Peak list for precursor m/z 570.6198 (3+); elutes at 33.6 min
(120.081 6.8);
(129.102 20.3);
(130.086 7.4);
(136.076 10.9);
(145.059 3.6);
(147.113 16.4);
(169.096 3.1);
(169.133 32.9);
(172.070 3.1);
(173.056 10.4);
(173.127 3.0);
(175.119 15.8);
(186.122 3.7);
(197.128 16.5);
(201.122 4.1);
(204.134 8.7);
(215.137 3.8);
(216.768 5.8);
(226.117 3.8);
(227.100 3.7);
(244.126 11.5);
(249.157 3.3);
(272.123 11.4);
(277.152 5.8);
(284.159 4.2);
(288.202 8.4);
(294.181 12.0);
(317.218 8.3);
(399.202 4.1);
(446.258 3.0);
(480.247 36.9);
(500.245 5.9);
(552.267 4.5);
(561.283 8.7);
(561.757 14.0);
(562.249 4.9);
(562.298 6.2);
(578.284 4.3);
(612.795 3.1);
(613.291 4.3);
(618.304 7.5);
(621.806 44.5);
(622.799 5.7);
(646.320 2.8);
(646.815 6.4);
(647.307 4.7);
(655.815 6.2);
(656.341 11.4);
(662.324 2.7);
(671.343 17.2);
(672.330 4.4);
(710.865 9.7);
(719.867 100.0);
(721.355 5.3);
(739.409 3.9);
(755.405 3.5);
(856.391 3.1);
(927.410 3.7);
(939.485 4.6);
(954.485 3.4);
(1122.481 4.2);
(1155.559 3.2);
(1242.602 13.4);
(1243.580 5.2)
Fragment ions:
y1 +K	147.113
y2 +G	204.134
y3 +L	317.218
y4 +E	446.258
y6 +RH	739.409
y8 +AE	939.485
y10 +SE	1155.559
y10++	578.284
y11 +S	1242.602
y11++	621.806
y12++ +V	671.343
y13++ +P	719.867
y13+++	480.247
b2 +DG	173.056
b3 +V	272.123
y1-H2O	129.102
y1-NH3	130.086
y2-H2O	186.122
y11-H2O++	612.795
y11-NH3++	613.291
y12-H2O++	662.324
y13-H2O++	710.865
a2	145.059
a3	244.126
int VP-CO	169.133
int VP	197.128
int PVS	284.159
Suggested sequence: DGVPVSSEAERHELGK, confident, 99%
Chemical formula: C71H116N22O27
Monoisotopic mass: 1708.8380 Da
Precursor mass error: -0.3 ppm
Bonds covered: 11 of 15
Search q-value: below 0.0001
Source protein: Endoplasmic reticulum-Golgi intermediate compartment protein 3 (Ergic3, Q9CQE7)
Residues: 111-126
Order taken from the database: D1-G2, S7-E8, A9-E10, R11-H12

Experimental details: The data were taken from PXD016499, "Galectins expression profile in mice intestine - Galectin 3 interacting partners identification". The biological material was derived from Mus musculus. Experimental condition: strain: C57BL/6; material: jejunum enterocytes. Digestion of the proteins employed trypsin. Dissociation method: HCD.